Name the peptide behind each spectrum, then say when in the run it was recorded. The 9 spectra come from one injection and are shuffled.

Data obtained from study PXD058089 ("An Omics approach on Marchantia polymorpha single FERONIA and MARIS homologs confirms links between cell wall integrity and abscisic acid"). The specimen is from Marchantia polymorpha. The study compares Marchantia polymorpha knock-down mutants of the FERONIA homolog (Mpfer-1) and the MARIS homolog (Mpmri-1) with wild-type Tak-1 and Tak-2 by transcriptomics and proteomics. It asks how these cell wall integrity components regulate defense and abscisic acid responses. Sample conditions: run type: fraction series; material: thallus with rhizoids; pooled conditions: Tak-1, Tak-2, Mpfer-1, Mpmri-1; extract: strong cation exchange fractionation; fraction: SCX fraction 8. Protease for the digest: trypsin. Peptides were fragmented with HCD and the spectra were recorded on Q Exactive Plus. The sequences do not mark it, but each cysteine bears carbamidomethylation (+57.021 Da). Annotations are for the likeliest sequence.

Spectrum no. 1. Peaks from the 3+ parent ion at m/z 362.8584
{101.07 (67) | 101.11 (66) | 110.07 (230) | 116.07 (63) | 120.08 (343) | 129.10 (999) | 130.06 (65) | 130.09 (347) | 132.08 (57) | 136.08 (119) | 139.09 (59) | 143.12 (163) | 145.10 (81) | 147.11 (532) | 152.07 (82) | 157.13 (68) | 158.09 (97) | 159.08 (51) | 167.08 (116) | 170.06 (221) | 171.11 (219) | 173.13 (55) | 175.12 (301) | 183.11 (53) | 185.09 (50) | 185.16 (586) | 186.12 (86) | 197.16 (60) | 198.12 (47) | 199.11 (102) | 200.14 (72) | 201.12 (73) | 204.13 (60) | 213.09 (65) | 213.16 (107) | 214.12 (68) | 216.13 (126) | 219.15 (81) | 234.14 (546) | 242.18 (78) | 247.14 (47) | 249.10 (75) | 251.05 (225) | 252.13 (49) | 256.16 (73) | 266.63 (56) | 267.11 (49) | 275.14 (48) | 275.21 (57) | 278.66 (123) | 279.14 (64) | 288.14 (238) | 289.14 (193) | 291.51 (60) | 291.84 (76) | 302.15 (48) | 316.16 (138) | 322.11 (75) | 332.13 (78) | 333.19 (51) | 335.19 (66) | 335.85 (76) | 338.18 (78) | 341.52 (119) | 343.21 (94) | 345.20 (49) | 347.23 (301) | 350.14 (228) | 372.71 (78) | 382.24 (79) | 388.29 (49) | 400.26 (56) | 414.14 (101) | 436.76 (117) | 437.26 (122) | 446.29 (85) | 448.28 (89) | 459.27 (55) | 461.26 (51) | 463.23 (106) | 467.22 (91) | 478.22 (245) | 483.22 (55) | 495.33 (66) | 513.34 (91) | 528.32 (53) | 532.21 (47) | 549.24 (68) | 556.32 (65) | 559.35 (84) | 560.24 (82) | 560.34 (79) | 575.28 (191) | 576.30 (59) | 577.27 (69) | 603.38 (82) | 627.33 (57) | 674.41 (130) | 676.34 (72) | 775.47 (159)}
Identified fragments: 147.11 = y1, 234.14 = y2, 347.23 = y3, 446.29 = y4, 560.34 = y5, 414.14 = b3, 129.10 = y1-H2O, 130.09 = y1-NH3, 216.13 = y2-H2O, 461.26 = y8-H2O²⁺, 213.09 = b2-CH4SO, 350.14 = b3-CH4SO, 463.23 = b4-CH4SO, 577.27 = b5-CH4SO, 676.34 = b6-CH4SO, 341.52 = precursor-CH4SO³⁺, 101.11 = K immonium, 110.07 = H immonium
Suggested sequence: M(ox)EHINVLSK
Match probability: 99%
Looks chimeric with: VIPTASQLKK/3 at m/z 362.23, with 213.16 = b2, 275.21 = y2, 388.29 = y3, 603.38 = y5, 674.41 = y6, 775.47 = y7
Elution time: 32.1 minutes

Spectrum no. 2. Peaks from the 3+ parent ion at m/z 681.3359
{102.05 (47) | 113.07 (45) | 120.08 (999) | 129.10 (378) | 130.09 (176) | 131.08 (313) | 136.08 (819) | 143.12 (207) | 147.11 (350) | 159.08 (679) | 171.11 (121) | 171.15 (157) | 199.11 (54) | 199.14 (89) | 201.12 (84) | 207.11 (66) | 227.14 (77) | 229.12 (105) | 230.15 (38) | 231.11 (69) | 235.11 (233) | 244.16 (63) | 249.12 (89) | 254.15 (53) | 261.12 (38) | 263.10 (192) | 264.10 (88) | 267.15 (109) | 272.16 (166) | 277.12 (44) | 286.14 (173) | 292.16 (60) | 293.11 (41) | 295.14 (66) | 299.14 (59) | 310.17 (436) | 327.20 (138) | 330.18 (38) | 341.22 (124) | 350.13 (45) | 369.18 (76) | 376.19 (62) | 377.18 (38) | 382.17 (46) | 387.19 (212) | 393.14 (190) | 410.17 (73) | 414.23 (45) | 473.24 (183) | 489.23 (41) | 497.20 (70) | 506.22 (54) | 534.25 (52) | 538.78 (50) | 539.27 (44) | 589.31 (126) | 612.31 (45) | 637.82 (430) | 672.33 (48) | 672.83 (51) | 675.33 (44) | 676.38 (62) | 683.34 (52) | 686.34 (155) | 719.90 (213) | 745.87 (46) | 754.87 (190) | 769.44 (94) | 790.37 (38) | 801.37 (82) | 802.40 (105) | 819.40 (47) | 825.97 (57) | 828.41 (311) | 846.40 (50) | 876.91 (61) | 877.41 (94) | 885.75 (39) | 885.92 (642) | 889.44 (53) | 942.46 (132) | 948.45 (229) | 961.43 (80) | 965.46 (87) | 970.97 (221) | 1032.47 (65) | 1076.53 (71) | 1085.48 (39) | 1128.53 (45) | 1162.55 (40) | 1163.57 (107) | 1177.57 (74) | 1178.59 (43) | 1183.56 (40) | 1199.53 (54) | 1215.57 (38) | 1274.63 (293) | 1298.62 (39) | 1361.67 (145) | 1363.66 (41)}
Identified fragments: 147.11 = y1, 310.17 = y2, 686.34 = y5, 801.37 = y6, 948.45 = y7, 1076.53 = y8, 538.78 = y8²⁺, 1274.63 = y10, 637.82 = y10²⁺, 1361.67 = y11, 754.87 = y12²⁺, 828.41 = y13²⁺, 885.92 = y14²⁺, 942.46 = y15²⁺, 970.97 = y16²⁺, 159.08 = b2, 272.16 = b3, 387.19 = b4, 534.25 = b5, 129.10 = y1-H2O, 130.09 = y1-NH3, 292.16 = y2-H2O, 672.33 = y11-H2O²⁺, 745.87 = y12-H2O²⁺, 819.40 = y13-H2O²⁺, 876.91 = y14-H2O²⁺, 254.15 = b3-H2O, 369.18 = b4-H2O, 612.31 = b11-H2O²⁺, 131.08 = a2, 244.16 = a3, 675.33 = precursor-H2O³⁺, 143.12 = int. GL-CO, 171.11 = int. GL, 199.11 = int. PT, 201.12 = int. LD-CO, 207.11 = int. FS-CO, 229.12 = int. LD, 230.15 = int. TK, 235.11 = int. FS, 263.10 = int. DF, 267.15 = int. FF-CO, 286.14 = int. GLD, 295.14 = int. FF, 327.20 = int. PTK, 376.19 = int. LDF, 377.18 = int. NVY, 382.17 = int. FFS, 410.17 = int. DFF, 414.23 = int. SPTK, 497.20 = int. DFFS, 120.08 = F immonium, 136.08 = Y immonium, 672.83 = y11-H2O²⁺ isotope, 877.41 = y14-H2O²⁺ isotope
Suggested sequence: TGLDFFSPTKFDNVYYK
Match probability: 99%
Elution time: 86.1 minutes

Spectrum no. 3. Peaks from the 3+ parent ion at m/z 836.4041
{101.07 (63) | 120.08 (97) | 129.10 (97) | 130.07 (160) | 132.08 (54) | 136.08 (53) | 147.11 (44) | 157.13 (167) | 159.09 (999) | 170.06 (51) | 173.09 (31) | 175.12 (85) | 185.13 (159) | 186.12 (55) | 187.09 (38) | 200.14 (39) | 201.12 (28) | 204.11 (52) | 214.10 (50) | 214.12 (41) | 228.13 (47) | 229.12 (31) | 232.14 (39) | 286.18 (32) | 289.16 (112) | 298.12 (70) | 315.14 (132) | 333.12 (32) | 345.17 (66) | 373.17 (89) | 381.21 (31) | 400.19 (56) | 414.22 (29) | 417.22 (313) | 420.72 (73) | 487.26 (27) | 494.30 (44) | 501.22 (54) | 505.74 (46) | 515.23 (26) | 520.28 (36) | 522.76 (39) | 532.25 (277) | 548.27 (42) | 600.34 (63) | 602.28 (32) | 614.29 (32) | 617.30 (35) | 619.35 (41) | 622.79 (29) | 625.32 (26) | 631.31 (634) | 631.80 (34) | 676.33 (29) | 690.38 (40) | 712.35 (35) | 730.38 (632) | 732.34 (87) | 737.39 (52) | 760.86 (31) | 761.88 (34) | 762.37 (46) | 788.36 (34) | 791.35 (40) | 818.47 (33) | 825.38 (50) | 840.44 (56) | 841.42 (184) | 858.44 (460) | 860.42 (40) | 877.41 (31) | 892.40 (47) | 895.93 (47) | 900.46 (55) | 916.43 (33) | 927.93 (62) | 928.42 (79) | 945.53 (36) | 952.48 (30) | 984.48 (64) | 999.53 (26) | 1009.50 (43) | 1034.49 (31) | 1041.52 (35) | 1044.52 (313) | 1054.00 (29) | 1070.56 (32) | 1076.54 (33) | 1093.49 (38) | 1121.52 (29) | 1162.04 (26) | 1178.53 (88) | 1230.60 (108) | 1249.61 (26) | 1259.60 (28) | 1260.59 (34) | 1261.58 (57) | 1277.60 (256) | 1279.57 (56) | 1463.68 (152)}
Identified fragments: 175.12 = y1, 232.14 = y2, 289.16 = y3, 417.22 = y4, 532.25 = y5, 631.31 = y6, 730.38 = y7, 858.44 = y8, 1044.52 = y9, 522.76 = y9²⁺, 1230.60 = y10, 916.43 = y16²⁺, 1054.00 = y18²⁺, 1162.04 = y20²⁺, 185.13 = b2, 286.18 = b3, 548.27 = b5, 676.33 = b6, 1178.53 = b11, 1277.60 = b12, 1463.68 = b13, 732.34 = b13²⁺, 825.38 = b14²⁺, 400.19 = y4-NH3, 614.29 = y6-NH3, 840.44 = y8-H2O, 841.42 = y8-NH3, 420.72 = y8-H2O²⁺, 1259.60 = b12-H2O, 157.13 = a2, 520.28 = a5, 1249.61 = a12, 200.14 = int. QV-CO, 228.13 = int. QV, 315.14 = int. WQ, 345.17 = int. WW-CO, 373.17 = int. WW, 414.22 = int. WQV, 501.22 = int. WWQ, 101.07 = Q immonium, 120.08 = F immonium, 159.09 = W immonium
Suggested sequence: ALTDFQDKDSGVWWQVVDQGGR
Match probability: 99%
Elution time: 86.6 minutes

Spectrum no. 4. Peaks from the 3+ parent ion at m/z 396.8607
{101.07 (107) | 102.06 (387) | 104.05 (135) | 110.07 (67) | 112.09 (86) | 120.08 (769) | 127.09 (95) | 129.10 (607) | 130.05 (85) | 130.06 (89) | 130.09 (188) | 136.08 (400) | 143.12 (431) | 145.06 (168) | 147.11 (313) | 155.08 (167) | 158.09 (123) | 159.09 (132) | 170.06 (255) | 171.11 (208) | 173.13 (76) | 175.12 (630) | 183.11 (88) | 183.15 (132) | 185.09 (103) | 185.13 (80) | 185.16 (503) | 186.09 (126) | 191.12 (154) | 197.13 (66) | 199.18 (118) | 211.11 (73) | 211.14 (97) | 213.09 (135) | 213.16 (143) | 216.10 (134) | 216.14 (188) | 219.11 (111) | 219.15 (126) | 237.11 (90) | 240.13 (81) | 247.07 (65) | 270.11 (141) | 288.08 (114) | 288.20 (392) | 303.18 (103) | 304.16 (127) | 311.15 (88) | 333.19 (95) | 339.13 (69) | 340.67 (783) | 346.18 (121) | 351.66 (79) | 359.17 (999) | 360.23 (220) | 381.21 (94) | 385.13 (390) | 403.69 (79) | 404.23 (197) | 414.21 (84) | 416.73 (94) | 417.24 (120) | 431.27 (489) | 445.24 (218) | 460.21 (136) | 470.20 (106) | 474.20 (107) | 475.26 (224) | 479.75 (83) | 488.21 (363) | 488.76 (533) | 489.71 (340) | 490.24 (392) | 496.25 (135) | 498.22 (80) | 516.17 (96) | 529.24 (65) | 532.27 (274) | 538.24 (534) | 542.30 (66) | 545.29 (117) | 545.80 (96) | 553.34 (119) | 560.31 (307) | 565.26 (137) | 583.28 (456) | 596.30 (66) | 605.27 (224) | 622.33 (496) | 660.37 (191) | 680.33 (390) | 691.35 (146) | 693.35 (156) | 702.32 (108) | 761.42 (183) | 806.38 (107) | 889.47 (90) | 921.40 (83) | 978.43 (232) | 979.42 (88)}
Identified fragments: 147.11 = y1, 360.23 = y3, 431.27 = y4, 216.14 = y4²⁺, 560.31 = y5, 691.35 = y6, 346.18 = y6²⁺, 806.38 = y7, 403.69 = y7²⁺, 921.40 = y8, 978.43 = y9, 489.71 = y9²⁺, 538.24 = y10²⁺, 359.17 = y10³⁺, 211.14 = b2, 498.22 = b5, 129.10 = y1-H2O, 130.09 = y1-NH3, 542.30 = y5-H2O, 529.24 = y10-H2O²⁺, 183.15 = a2, 102.06 = E immonium, 104.05 = M immonium, 112.09 = R-NH3 immonium
Suggested sequence: LPGDDMEAGRK
Match probability: 99%
Elution time: 27.4 minutes

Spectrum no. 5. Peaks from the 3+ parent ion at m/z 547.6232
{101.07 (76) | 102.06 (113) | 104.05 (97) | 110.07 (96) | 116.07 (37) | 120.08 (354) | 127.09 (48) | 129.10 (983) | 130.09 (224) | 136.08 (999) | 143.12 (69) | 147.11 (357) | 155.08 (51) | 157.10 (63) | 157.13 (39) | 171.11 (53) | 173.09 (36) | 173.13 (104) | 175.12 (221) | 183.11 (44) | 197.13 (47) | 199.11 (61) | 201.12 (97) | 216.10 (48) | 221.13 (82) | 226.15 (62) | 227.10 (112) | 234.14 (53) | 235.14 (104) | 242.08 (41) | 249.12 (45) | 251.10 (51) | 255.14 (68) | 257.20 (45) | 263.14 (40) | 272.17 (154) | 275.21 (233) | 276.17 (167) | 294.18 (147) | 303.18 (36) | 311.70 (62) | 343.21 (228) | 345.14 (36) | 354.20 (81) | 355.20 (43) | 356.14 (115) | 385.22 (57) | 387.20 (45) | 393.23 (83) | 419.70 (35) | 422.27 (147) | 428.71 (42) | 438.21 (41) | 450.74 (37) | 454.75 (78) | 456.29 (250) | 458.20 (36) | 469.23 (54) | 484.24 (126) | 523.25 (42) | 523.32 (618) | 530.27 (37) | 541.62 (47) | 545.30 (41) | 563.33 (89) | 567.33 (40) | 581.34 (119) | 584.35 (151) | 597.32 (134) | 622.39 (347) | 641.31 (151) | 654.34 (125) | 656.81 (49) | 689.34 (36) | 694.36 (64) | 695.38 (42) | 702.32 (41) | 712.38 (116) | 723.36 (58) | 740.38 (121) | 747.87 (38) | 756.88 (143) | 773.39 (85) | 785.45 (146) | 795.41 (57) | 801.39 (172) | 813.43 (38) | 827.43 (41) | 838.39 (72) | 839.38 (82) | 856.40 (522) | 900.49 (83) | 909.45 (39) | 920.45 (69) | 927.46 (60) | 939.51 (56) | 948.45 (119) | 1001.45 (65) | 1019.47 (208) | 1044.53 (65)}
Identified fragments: 147.11 = y1, 275.21 = y2, 422.27 = y3, 523.32 = y4, 622.39 = y5, 311.70 = y5²⁺, 785.45 = y6, 393.23 = y6²⁺, 900.49 = y7, 450.74 = y7²⁺, 1044.53 = y9, 756.88 = y13²⁺, 226.15 = b2, 355.20 = b3, 484.24 = b4, 597.32 = b5, 654.34 = b6, 856.40 = b8, 428.71 = b8²⁺, 1019.47 = b9, 747.87 = b13²⁺, 129.10 = y1-H2O, 130.09 = y1-NH3, 257.20 = y2-H2O, 723.36 = b7-H2O, 838.39 = b8-H2O, 839.38 = b8-NH3, 419.70 = b8-H2O²⁺, 1001.45 = b9-H2O, 541.62 = precursor-H2O³⁺, 143.12 = int. LG-CO, 171.11 = int. LG, 173.13 = int. VT-CO, 183.11 = int. VT-H2O, 199.11 = int. PE-CO, 201.12 = int. VT, 221.13 = int. TF-CO, 227.10 = int. PE, 235.14 = int. YV-CO, 249.12 = int. TF, 263.14 = int. YV, 276.17 = int. FK, 356.14 = int. PEE, 469.23 = int. PEEL, 102.06 = E immonium, 120.08 = F immonium, 136.08 = Y immonium
Suggested sequence: KPEELGSDYVTFKK
Match probability: 99%
Elution time: 49.3 minutes

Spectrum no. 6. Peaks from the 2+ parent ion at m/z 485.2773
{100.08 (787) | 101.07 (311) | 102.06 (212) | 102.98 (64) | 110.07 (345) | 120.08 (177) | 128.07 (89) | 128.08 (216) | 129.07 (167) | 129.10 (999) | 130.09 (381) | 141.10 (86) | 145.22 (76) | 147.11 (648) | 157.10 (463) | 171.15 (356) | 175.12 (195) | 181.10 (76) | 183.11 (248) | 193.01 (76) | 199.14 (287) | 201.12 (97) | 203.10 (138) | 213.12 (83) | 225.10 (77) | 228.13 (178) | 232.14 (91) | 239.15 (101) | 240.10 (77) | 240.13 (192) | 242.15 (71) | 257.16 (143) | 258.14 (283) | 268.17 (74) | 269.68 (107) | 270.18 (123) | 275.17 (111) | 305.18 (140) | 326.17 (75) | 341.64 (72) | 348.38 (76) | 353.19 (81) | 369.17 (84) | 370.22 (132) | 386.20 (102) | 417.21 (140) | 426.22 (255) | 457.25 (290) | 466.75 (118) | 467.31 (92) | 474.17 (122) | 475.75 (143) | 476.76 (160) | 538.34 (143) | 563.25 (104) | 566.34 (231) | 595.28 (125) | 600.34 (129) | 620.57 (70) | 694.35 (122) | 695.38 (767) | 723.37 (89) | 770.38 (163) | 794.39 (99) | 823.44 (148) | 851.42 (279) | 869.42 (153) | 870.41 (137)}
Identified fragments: 147.11 = y1, 275.17 = y2, 600.34 = y5, 370.22 = b3, 566.34 = b5, 695.38 = b6, 823.44 = b7, 129.10 = y1-H2O, 130.09 = y1-NH3, 258.14 = y2-NH3, 386.20 = y3-H2O, 239.15 = b2-NH3, 353.19 = b3-NH3, 538.34 = a5, 476.76 = precursor-NH3²⁺, 326.17 = int. PVE, 101.07 = Q immonium, 102.06 = E immonium
Suggested sequence: VRNPVEQK
Match probability: 95%
Elution time: 12.6 minutes

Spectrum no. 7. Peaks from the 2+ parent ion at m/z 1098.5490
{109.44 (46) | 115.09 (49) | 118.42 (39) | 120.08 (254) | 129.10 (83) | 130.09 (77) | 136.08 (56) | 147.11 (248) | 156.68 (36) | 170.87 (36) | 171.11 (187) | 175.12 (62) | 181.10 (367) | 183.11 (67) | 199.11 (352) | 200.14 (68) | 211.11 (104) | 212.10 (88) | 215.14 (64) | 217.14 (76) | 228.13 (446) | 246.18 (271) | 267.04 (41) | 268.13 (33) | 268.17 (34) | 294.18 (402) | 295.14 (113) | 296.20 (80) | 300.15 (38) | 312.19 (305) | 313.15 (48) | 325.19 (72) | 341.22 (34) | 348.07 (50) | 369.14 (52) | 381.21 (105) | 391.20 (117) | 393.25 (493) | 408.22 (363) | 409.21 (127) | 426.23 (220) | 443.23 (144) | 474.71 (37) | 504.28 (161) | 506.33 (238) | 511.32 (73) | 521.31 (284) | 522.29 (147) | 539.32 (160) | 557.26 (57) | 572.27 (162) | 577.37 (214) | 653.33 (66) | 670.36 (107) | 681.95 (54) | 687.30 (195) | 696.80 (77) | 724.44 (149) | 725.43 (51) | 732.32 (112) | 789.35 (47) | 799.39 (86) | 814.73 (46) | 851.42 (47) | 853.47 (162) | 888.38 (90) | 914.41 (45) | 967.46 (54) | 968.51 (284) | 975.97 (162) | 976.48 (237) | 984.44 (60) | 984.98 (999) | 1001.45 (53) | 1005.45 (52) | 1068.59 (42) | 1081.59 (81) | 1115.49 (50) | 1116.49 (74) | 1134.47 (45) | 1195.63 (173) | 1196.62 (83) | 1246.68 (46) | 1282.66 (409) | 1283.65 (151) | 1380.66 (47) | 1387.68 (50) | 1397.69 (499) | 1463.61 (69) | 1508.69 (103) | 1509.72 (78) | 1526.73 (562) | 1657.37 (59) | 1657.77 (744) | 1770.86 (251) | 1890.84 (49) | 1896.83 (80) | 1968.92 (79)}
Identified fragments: 147.11 = y1, 246.18 = y2, 393.25 = y3, 506.33 = y4, 577.37 = y5, 724.44 = y6, 853.47 = y7, 968.51 = y8, 1081.59 = y9, 1195.63 = y10, 1282.66 = y11, 1397.69 = y12, 1526.73 = y13, 1657.77 = y14, 1770.86 = y15, 984.98 = y17²⁺, 228.13 = b2, 325.19 = b3, 426.23 = b4, 539.32 = b5, 670.36 = b6, 799.39 = b7, 1001.45 = b9, 1115.49 = b10, 129.10 = y1-H2O, 130.09 = y1-NH3, 1380.66 = y12-NH3, 1509.72 = y13-NH3, 975.97 = y17-H2O²⁺, 211.11 = b2-NH3, 408.22 = b4-H2O, 409.21 = b4-NH3, 521.31 = b5-H2O, 522.29 = b5-NH3, 653.33 = b6-NH3, 984.44 = b9-NH3, 200.14 = a2, 511.32 = a5, 171.11 = int. PT-CO, 181.10 = int. PT-H2O, 199.11 = int. PT, 212.10 = int. NP, 215.14 = int. TL, 294.18 = int. PTL-H2O, 295.14 = int. NPT-H2O, 312.19 = int. PTL, 313.15 = int. NPT, 443.23 = int. PTLM, 572.27 = int. PTLME, 687.30 = int. PTLMED, 120.08 = F immonium
Suggested sequence: LNPTLMEDSNLDEFALFVK
Match probability: 99%
Elution time: 96.5 minutes

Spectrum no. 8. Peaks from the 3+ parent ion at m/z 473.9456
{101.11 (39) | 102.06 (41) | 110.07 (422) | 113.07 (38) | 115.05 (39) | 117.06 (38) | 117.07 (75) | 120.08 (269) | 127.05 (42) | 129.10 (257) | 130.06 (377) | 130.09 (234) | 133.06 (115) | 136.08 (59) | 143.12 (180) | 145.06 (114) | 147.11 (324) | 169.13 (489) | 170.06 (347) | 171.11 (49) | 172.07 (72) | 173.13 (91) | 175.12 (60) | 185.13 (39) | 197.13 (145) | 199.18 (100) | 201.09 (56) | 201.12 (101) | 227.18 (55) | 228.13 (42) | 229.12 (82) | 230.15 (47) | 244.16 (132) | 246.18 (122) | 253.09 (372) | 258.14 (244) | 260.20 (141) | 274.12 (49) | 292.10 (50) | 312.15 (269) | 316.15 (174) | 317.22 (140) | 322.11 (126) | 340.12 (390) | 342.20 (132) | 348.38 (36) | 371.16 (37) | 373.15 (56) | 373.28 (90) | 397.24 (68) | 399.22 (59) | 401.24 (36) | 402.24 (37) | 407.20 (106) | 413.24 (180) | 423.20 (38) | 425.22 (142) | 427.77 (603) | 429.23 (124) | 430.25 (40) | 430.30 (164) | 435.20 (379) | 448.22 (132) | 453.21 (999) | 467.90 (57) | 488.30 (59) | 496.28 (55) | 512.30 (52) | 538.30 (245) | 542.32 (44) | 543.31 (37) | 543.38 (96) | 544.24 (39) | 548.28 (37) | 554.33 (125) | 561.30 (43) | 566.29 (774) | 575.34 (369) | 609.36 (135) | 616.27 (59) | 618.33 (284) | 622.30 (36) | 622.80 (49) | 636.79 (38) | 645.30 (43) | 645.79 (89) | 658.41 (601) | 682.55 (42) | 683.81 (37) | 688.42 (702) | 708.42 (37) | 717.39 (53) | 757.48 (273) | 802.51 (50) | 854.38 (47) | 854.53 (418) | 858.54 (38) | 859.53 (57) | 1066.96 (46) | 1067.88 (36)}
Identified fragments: 147.11 = y1, 246.18 = y2, 317.22 = y3, 430.30 = y4, 543.38 = y5, 658.41 = y6, 757.48 = y7, 854.53 = y8, 427.77 = y8²⁺, 253.09 = b2, 127.05 = b2²⁺, 340.12 = b3, 453.21 = b4, 566.29 = b5, 129.10 = y1-H2O, 130.09 = y1-NH3, 322.11 = b3-H2O, 435.20 = b4-H2O, 548.28 = b5-H2O, 538.30 = a5, 143.12 = int. AV-CO, 169.13 = int. PV-CO, 171.11 = int. AV, 173.13 = int. SL-CO, 185.13 = int. IA, 197.13 = int. PV, 199.18 = int. LI-CO, 201.12 = int. SL, 227.18 = int. LI, 229.12 = int. DI, 312.15 = int. PVD, 316.15 = int. DSL, 342.20 = int. DII, 413.24 = int. DIIA, 429.23 = int. DSLI, 609.36 = int. PVDIIA, 101.11 = K immonium, 110.07 = H immonium
Suggested sequence: HDSLIPVDIIAVK
Match probability: 99%
Looks chimeric with: GNFAAELVGLGM(ox)PK/3 at m/z 473.91, with 172.07 = b2, 244.16 = y2, 448.22 = y4, 561.30 = y5, 618.33 = y6, 717.39 = y7
Elution time: 83.6 minutes

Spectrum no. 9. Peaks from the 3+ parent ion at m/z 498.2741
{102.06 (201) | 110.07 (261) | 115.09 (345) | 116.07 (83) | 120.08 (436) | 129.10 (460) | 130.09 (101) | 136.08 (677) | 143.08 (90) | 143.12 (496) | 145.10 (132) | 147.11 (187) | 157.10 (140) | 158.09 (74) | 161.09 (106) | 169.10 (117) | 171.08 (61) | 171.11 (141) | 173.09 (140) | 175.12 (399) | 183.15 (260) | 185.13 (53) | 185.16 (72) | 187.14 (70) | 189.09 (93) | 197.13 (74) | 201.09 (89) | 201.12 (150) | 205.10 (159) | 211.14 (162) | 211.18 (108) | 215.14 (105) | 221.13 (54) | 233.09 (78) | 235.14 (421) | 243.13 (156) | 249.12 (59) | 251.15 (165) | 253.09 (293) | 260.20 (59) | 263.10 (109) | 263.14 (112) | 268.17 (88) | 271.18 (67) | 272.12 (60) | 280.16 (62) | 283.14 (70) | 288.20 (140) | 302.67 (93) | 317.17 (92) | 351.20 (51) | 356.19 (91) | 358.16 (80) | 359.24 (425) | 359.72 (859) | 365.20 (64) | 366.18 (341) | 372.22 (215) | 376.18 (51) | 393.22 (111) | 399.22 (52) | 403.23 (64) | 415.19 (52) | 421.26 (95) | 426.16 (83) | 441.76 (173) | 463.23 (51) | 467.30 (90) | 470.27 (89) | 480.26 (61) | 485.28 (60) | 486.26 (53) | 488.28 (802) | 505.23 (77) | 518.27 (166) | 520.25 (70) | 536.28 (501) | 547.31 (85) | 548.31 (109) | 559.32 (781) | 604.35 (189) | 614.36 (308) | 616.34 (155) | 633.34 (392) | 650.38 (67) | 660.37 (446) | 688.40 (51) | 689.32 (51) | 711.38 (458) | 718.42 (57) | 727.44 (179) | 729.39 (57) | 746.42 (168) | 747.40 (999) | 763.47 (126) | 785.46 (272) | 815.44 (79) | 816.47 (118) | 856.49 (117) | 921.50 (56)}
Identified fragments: 175.12 = y1, 288.20 = y2, 359.24 = y3, 488.28 = y4, 559.32 = y5, 280.16 = y5²⁺, 660.37 = y6, 747.40 = y7, 171.11 = b2, 421.26 = b4, 536.28 = b5, 633.34 = b6, 317.17 = b6²⁺, 746.42 = b7, 158.09 = y1-NH3, 271.18 = y2-NH3, 470.27 = y4-H2O, 729.39 = y7-H2O, 365.20 = y7-H2O²⁺, 518.27 = b5-H2O, 815.44 = b8-H2O, 143.12 = a2, 272.12 = int. AEA, 366.18 = int. LHD, 399.22 = int. PIST, 463.23 = int. LHDP, 102.06 = E immonium, 110.07 = H immonium
Suggested sequence: GILHDPISTAEALR
Match probability: 99%
Looks chimeric with: VYFDIEIGGKPAGK/3 at m/z 498.60, with 147.11 = y1, 263.14 = b2, 372.22 = y4, 614.36 = y7, 727.44 = y8, 856.49 = y9
Elution time: 75.5 minutes